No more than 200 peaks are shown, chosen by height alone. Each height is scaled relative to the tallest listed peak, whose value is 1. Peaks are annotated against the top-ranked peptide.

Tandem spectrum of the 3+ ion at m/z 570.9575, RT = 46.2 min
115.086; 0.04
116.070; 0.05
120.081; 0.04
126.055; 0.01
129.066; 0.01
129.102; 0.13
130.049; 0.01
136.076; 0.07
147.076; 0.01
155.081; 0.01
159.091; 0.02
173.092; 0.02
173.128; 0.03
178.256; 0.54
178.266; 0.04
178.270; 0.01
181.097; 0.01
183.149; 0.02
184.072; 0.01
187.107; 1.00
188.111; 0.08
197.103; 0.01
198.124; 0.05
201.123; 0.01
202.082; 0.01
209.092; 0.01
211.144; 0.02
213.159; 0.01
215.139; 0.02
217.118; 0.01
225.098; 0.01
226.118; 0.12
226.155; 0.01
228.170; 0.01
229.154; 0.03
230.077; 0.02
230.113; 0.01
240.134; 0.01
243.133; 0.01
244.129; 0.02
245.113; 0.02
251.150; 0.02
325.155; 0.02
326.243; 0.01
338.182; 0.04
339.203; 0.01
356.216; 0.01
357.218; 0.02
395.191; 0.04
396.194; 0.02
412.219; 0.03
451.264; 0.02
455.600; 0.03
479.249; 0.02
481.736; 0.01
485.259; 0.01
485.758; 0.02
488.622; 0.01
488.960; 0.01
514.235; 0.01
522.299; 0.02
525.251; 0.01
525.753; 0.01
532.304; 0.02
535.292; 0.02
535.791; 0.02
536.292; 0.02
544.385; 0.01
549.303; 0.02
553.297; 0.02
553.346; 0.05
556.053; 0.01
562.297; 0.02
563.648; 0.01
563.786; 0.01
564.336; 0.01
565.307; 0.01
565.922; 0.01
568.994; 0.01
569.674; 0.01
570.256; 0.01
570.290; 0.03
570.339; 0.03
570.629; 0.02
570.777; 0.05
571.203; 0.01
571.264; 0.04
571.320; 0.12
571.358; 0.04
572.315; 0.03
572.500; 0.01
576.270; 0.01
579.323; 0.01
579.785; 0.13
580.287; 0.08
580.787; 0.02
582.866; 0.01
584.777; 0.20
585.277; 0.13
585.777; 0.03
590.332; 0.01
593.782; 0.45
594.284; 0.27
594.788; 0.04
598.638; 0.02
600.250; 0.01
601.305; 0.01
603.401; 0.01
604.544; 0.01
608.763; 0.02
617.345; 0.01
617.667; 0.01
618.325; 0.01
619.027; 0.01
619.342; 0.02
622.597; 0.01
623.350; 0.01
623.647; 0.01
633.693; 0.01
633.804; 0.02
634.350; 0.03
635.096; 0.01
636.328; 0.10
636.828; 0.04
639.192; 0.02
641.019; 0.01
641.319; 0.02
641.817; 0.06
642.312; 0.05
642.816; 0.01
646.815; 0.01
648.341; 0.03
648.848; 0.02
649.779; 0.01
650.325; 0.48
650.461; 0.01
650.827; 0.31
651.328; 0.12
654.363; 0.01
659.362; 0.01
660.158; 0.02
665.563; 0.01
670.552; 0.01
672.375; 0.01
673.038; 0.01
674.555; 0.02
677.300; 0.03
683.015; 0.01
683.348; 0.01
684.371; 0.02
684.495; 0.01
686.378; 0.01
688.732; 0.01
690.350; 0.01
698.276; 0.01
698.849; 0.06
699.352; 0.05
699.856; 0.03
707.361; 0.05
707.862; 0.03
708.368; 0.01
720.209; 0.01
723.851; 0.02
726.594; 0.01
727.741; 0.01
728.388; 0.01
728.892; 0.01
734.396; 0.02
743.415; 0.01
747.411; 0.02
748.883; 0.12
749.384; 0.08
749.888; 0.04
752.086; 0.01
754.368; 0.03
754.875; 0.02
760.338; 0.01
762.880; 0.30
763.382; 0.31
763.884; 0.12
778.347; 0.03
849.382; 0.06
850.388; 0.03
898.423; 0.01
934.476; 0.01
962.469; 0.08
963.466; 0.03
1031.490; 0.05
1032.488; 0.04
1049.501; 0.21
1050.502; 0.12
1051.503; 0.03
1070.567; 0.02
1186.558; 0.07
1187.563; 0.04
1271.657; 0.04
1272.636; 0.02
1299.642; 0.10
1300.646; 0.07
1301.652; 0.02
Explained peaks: immonium Y at 136.08, int. TA-H2O at 155.08, int. TA at 173.09, int. IS-CO at 173.13, int. IP-CO at 183.15, y2 at 187.11, y2 isotope at 188.11, int. SH-CO at 197.10, int. PQ-CO at 198.12, int. IS at 201.12, a2 at 202.08, int. IP at 211.14, int. SH at 225.10, int. PQ at 226.12, b2 at 230.08, int. HI at 251.15, int. ISH at 338.18, int. IPQ at 339.20, y4-NH3 at 395.19, y4-NH3 isotope at 396.19, y4 at 412.22, int. ISHI at 451.26, b9^2+ at 481.74, b5 at 514.24, b10^2+ at 525.25, b10^2+ isotope at 525.75, b11-H2O^2+ at 584.78, b11-H2O^2+ isotope at 585.28, b11-H2O^2+ 2nd isotope at 585.78, b11^2+ at 593.78, b11^2+ isotope at 594.28, b11^2+ 2nd isotope at 594.79, b12-H2O^2+ at 641.32, b12-NH3^2+ at 641.82, b12-NH3^2+ isotope at 642.31, b12-NH3^2+ 2nd isotope at 642.82, b12^2+ at 650.33, b12^2+ isotope at 650.83, b12^2+ 2nd isotope at 651.33, b6 at 677.30, b13^2+ at 698.85, b13^2+ isotope at 699.35, b13^2+ 2nd isotope at 699.86, b14-NH3^2+ at 754.37, b14-NH3^2+ isotope at 754.88, b7-H2O at 760.34, b14^2+ at 762.88, b14^2+ isotope at 763.38, b14^2+ 2nd isotope at 763.88, b7 at 778.35, b8 at 849.38, b8 isotope at 850.39, a9 at 934.48, b9 at 962.47, b9 isotope at 963.47, b10-H2O at 1031.49, b10-H2O isotope at 1032.49, b10 at 1049.50, b10 isotope at 1050.50, b10 2nd isotope at 1051.50, b11 at 1186.56, b11 isotope at 1187.56, b12 at 1299.64, b12 isotope at 1300.65, b12 2nd isotope at 1301.65
Peptide: NDGRAYTAISHIPQPA (secure)
PTMs: none
Formula: C74H115N23O24
Calculated mass: 1709.8485 Da
Matched intensity: 63%
Bond coverage: 11 of 15
Protein: Nidogen-2 (NID2, Q14112)
Location: 561-576
Protein's organism: Homo sapiens
Stretches of unproven order: N1-D2, G3-A5, P15-A16

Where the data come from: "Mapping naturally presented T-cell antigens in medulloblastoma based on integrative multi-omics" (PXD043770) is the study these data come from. Biological source: Homo sapiens. Sample conditions: material: brain tumor tissue; clinical group: medulloblastoma; extract: HLA class II immunoprecipitation (Tü39 and L243). Was there a digestion step? No, the peptides were measured without protease treatment. Acquired on Orbitrap Fusion Lumos with HCD.